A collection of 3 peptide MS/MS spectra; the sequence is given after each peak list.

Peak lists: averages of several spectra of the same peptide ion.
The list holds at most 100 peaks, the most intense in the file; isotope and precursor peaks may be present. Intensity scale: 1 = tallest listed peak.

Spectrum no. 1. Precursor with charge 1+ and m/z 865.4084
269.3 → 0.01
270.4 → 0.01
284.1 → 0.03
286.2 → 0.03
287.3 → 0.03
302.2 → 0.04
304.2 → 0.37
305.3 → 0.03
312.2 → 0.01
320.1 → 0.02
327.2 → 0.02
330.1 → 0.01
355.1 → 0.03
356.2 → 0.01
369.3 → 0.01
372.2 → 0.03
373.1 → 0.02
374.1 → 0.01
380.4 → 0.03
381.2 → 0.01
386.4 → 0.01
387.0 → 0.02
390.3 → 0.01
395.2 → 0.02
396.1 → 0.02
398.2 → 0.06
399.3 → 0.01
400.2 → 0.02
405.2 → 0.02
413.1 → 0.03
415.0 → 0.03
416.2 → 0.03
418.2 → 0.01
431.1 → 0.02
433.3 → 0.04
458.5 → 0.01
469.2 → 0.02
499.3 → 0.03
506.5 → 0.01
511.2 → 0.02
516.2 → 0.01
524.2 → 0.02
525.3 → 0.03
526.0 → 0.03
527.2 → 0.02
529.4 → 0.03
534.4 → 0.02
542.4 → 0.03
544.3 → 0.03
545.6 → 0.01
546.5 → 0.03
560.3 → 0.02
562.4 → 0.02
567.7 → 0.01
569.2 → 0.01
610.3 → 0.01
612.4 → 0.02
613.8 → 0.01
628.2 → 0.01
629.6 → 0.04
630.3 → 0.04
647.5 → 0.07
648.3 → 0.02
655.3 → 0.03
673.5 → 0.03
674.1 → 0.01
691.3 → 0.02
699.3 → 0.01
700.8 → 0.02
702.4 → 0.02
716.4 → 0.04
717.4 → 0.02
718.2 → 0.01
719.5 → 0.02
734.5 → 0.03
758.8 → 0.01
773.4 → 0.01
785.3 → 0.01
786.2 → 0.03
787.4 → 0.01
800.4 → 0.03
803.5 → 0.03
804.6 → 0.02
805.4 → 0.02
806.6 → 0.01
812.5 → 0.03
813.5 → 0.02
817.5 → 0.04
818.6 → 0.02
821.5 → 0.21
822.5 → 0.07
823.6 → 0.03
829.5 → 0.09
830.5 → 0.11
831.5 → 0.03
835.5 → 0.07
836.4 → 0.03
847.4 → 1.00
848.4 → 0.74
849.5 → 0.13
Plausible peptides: {"MSTIEER": "99%"}
Fragment ions: y2 at 304.2; prec-H2O at 847.4

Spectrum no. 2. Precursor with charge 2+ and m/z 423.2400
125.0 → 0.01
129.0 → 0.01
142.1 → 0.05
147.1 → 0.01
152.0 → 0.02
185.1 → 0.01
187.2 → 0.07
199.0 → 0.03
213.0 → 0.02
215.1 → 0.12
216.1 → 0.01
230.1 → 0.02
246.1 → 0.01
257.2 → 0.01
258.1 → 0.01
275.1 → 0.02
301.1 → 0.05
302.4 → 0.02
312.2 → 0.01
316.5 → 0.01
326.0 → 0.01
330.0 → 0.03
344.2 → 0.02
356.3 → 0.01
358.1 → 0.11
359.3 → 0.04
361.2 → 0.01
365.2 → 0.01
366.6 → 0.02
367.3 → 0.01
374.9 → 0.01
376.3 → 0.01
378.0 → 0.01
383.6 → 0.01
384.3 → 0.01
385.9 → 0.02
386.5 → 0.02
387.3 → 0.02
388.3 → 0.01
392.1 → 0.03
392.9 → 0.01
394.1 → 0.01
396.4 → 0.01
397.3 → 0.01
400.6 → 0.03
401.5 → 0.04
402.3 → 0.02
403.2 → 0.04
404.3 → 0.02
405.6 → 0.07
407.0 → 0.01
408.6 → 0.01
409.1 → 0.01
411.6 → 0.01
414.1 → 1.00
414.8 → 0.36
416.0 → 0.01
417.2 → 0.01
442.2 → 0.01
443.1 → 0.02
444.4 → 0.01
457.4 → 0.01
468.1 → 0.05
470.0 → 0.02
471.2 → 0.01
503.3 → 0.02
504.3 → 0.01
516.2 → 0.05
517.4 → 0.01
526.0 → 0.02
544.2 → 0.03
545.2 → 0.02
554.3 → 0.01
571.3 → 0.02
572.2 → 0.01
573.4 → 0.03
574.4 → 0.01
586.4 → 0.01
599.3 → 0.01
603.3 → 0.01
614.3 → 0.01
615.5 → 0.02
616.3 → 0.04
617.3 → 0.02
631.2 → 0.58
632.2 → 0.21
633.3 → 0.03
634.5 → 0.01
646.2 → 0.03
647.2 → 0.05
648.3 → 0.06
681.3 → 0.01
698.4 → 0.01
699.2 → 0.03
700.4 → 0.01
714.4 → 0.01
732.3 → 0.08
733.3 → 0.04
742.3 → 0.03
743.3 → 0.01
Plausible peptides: {"LTDLQQK": "99%"}
Fragment ions: a2 at 187.2; b2 at 215.1; y2 at 275.1; b3 at 330.0; y6-H2O^2 or y6-NH3^2 at 358.1; y3 at 403.2; prec-H2O^2 at 414.1; y4 at 516.2; b5 at 571.3; y5 at 631.2; y5+i at 632.2; b6 at 699.2; y6 at 732.3; y6+i at 733.3

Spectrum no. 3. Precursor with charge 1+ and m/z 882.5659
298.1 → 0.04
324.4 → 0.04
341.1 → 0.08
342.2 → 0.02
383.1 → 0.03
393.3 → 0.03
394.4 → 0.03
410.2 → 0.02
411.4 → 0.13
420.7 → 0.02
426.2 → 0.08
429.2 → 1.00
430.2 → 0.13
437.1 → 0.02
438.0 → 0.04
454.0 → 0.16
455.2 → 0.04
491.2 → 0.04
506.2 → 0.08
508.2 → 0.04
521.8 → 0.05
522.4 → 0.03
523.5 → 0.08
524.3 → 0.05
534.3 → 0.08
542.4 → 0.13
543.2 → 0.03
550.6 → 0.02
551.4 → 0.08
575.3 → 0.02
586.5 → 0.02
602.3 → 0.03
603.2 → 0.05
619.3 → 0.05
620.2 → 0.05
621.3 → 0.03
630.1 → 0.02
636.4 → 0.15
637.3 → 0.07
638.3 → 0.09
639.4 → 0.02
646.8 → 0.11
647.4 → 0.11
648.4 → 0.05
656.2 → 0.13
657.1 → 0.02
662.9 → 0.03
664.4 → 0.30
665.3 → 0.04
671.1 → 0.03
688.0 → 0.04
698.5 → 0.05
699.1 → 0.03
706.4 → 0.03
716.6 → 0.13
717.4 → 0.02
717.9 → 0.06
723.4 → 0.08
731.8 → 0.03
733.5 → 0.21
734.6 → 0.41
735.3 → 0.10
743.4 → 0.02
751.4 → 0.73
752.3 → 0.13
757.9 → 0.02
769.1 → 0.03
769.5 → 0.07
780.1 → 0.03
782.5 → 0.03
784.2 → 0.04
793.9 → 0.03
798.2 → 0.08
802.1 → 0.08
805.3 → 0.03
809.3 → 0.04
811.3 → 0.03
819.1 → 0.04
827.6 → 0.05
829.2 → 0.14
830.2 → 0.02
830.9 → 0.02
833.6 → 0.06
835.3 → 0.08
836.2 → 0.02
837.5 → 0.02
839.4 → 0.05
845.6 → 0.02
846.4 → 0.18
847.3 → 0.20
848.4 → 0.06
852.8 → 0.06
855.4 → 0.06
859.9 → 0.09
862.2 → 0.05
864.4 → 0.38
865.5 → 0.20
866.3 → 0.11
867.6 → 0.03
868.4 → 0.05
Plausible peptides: {"LLNLPLSI": "99%"}
Fragment ions: a4 at 426.2; y4 at 429.2; y4+i at 430.2; y5 at 542.4; a6 at 636.4; y6-H2O at 638.3; y6-H2O+i at 639.4; y6 at 656.2; y6+i at 657.1; b6 at 664.4; b6+i at 665.3; b7-H2O at 733.5; b7 at 751.4; b7+i at 752.3; prec-H2O at 864.4

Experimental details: The sample analysed here came from Escherichia coli. Fragment ions were generated by CID. The fragment scans are low resolution (about ±0.5 m/z).